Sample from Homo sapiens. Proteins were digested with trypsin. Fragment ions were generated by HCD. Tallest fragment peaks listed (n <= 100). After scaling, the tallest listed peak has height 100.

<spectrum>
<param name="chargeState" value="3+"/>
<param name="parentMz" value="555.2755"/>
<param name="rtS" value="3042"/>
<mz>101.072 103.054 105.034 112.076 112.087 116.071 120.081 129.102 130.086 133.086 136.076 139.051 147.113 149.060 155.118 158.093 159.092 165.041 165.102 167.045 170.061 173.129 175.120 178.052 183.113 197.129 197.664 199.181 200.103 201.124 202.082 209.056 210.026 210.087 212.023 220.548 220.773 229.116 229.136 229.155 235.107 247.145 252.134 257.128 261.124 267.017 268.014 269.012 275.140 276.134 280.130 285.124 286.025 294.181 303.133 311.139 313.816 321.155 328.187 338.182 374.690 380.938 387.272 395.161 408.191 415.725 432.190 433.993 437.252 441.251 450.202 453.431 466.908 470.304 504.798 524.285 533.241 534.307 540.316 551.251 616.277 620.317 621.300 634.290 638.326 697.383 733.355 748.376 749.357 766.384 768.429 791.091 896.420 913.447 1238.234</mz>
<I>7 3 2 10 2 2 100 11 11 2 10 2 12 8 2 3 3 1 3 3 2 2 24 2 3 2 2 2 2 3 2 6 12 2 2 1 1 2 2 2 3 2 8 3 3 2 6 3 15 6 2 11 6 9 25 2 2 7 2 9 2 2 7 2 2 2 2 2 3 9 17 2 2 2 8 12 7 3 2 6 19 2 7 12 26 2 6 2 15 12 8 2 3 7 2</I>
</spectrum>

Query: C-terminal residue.
The residue is arginine (R).

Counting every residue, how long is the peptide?
Residues: 13.

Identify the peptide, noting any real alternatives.
[+42.0106]-PYFTTVFQNSVYR [99%]

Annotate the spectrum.
y1 (175.120); y2 (338.182); y3 (437.252); y4 (524.285); y5 (638.326); y6 (766.384); y7 (913.447); b2 (303.133); b3 (450.202); b4 (551.251); y1-NH3 (158.093); y2-NH3 (321.155); y5-H2O (620.317); y5-NH3 (621.300); y6-H2O (748.376); y6-NH3 (749.357); y6-H2O²⁺ (374.690); y7-NH3 (896.420); b2-H2O (285.124); b3-H2O (432.190); b4-H2O (533.241); b5-H2O (634.290); b6-H2O (733.355); a1 (112.076); a2 (275.140); internal TV-CO (173.129); internal TV-H2O (183.113); internal TV (201.124); internal NS (202.082); internal VF (247.145); internal FQ (276.134); internal YF (311.139); immonium Q (101.072); immonium R-NH3 (112.087); immonium F (120.081); immonium Y (136.076)

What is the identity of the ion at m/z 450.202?
What appears at m/z 450.202 is b3, namely the first 3 residues (PYF), charge 1+.

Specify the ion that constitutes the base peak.
The ion immonium F gives the peak at m/z 120.081; it corresponds to the immonium ion of phenylalanine.

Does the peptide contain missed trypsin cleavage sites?
None.